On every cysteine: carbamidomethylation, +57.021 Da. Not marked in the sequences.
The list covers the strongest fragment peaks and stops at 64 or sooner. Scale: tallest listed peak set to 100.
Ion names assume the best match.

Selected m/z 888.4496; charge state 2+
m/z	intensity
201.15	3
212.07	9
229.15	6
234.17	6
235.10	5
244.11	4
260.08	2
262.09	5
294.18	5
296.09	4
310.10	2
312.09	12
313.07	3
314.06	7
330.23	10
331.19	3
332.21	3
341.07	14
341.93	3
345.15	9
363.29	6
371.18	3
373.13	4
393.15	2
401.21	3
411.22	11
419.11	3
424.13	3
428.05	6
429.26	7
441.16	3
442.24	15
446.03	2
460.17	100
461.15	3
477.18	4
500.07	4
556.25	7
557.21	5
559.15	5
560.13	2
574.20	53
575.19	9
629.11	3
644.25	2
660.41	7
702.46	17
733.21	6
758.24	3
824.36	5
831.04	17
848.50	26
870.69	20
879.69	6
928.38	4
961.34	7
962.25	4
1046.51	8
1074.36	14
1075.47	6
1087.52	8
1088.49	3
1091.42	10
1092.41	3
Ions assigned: [(234.17, "y_2"), (345.15, "y_3-H2O"), (363.29, "y_3"), (401.21, "b_3-H2O"), (419.11, "b_3"), (460.17, "y_4-NH3"), (461.15, "y_4-NH3+i"), (477.18, "y_4"), (556.25, "y_5-H2O"), (574.20, "y_5"), (575.19, "y_5+i"), (702.46, "y_6"), (733.21, "b_7"), (831.04, "y_15(2+)"), (848.50, "b_8"), (961.34, "b_9"), (962.25, "b_9+i"), (1046.51, "a_10"), (1074.36, "b_10"), (1075.47, "b_10+i")]
Peptide: DFREAGGDLIKPNESK
Match confidence: 0.99
Runners-up: nothing close
Mods: none
Chemical formula: C76H122N22O27
Calculated monoisotopic mass: 1774.8850 Da
Error: -0.2 ppm
Protein match: Dipeptide-binding protein DppE (dppE, P26906)
Organism: Bacillus subtilis
Precursor neutral mass: 1774.885 Da
Residues the ladder does not order: F2-R3, E4-G7, S15-K16

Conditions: The sample was sourced from Bacillus subtilis subsp. subtilis NCIB 3610 = ATCC 6051 = DSM 10. The sample: strain: NCIB 3610; material: pellicle biofilm cells; time: 28 h. Digested with trypsin. The experiment used HCD for fragmentation. Expect fragment mass errors of up to 0.5 m/z.